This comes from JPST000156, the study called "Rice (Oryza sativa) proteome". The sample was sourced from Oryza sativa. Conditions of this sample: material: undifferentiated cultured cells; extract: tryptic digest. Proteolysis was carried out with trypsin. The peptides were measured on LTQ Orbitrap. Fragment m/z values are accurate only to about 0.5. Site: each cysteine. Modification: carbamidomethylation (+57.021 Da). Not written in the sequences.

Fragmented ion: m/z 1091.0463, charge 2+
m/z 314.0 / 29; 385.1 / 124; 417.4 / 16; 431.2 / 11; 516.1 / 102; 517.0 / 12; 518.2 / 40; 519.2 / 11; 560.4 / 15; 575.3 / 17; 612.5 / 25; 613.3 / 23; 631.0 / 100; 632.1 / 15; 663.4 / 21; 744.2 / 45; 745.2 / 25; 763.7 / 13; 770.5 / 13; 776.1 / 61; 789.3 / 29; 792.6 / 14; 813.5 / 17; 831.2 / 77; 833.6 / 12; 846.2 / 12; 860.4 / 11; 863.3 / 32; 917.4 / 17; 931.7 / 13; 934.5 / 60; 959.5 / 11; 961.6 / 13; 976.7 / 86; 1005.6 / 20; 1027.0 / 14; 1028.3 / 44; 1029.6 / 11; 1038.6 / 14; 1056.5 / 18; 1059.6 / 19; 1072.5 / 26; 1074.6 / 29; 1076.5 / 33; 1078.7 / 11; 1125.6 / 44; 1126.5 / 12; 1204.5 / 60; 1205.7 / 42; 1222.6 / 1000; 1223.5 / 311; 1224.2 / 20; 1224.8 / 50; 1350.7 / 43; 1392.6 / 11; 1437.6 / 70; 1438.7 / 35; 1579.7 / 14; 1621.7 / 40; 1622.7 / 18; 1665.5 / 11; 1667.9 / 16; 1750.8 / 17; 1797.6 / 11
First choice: (+42.01)-ATVAMDISKPPPAAGGDEAAAAK (prob. 0.99)
Modifications: acetylation on the N-terminus | Elemental formula: C93H153N25O33S | Calculated mass: 2180.0783 Da | Error: -0.1 ppm | Intensity explained: 69% | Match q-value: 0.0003 | From protein: 26S proteasome regulatory particle triple-A ATPase subunit6 (Os02g0205300, Q6Z6C9) | Position in protein: 2-24 | Observed mass: 2180.078 Da | Residues the ladder does not order: A1-V3, P10-A14, G15-D17, E18-K23
Identified fragments: 314.0 b_3, 385.1 b_4, 516.1 b_5, 517.0 b_5 isotope, 631.0 b_6, 632.1 b_6 isotope, 744.2 b_7, 745.2 b_7 isotope, 789.3 y_9, 831.2 b_8, 934.5 y_20 2+, 1204.5 y_14-H2O, 1222.6 y_14, 1223.5 y_14 isotope, 1350.7 y_15, 1437.6 y_16, 1438.7 y_16 isotope, 1621.7 b_17, 1622.7 b_17 isotope